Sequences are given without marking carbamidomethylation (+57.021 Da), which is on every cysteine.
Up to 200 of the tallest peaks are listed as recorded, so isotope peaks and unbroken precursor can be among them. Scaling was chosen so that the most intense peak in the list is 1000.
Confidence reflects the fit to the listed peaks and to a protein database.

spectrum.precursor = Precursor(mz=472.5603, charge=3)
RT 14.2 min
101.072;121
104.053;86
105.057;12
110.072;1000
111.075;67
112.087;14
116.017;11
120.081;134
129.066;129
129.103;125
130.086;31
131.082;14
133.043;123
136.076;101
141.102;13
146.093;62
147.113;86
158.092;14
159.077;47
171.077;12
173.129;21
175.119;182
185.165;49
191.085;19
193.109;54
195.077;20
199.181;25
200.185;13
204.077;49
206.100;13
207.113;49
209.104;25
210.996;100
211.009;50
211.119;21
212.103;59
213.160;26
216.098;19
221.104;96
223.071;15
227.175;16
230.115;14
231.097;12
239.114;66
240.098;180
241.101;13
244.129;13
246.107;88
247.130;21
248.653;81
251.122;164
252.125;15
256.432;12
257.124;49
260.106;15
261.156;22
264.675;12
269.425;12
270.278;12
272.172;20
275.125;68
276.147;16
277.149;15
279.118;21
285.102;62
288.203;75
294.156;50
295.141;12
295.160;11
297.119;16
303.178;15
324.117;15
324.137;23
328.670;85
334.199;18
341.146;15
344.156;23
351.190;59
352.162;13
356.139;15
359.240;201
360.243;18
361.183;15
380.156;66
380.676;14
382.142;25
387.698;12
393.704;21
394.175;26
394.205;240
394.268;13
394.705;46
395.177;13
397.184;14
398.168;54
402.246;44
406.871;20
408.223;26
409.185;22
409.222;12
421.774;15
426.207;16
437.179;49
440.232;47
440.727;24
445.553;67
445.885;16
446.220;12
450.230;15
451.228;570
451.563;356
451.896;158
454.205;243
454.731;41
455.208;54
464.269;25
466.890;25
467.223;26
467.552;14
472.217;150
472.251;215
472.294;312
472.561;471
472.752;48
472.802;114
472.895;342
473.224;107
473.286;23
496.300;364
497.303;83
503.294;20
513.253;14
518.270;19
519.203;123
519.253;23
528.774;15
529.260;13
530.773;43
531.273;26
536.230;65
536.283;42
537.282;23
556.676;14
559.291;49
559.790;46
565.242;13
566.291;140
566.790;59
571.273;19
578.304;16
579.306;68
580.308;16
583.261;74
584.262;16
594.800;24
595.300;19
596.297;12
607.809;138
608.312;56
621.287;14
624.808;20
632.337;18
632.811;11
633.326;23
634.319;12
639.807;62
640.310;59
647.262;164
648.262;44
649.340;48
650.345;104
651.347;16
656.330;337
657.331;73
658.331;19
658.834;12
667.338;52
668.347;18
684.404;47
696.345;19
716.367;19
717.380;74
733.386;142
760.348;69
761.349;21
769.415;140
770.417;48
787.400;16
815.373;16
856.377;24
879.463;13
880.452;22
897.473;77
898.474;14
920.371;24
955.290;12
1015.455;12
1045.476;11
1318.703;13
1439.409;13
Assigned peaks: 175.119: y1 | 288.203: y2 | 359.240: y3 | 496.300: y4 | 248.653: y4²⁺ | 656.330: y5 | 328.670: y5²⁺ | 769.415: y6 | 897.473: y7 | 530.773: y8²⁺ | 566.291: y9²⁺ | 639.807: y10²⁺ | 285.102: b2 | 356.139: b3 | 519.203: b4 | 260.106: b4²⁺ | 647.262: b5 | 324.137: b5²⁺ | 760.348: b6 | 380.676: b6²⁺ | 920.371: b7 | 621.287: b10²⁺ | 158.092: y1-NH3 | 880.452: y7-NH3 | 440.727: y7-NH3²⁺ | 607.809: y10-CH4SO²⁺ | 221.104: b2-CH4SO | 583.261: b5-CH4SO | 696.345: b6-CH4SO | 856.377: b7-CH4SO | 451.228: prec-CH4SO³⁺ | 466.890: prec-NH3³⁺ | 472.561: prec³⁺ | 209.104: internal HA | 382.142: internal M(+15.99)AY | 565.242: internal YQLC | 101.072: Imm-Q | 104.053: Imm-M | 110.072: Imm-H | 112.087: Imm-R-NH3 | 133.043: Imm-C(cam) | 136.076: Imm-Y | 105.057: Imm-M+i | 111.075: Imm-H+i | 360.243: y3+i | 451.563: prec-CH4SO³⁺+i | 451.896: prec-CH4SO³⁺+2i | 467.223: prec-NH3³⁺+i | 472.895: prec³⁺+i | 497.303: y4+i | 531.273: y8²⁺+i | 566.790: y9²⁺+i | 584.262: b5-CH4SO+i | 608.312: y10-CH4SO²⁺+i | 640.310: y10²⁺+i | 648.262: b5+i | 657.331: y5+i | 658.331: y5+2i | 761.349: b6+i | 770.417: y6+i | 898.474: y7+i
Possible identities:
1) HM(+15.99)AYQLCHALR (confidence 99%)
Molecular formula: C60H94N20O16S2
Calculated mass: 1414.6598 Da
Mass error: -0.5 ppm
Intensity explained: 54%
Protein's organism: Homo sapiens
Neutral mass: 1414.659 Da
Order not shown by the fragments: none

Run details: The sample was obtained from Homo sapiens. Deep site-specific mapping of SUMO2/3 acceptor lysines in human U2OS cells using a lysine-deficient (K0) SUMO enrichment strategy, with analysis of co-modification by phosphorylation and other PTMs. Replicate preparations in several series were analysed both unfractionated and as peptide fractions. The sample: strain: U2OS; material: cells; method: Q Exactive HF; fraction: F5. The digesting enzyme was trypsin. Peptides were fragmented with HCD.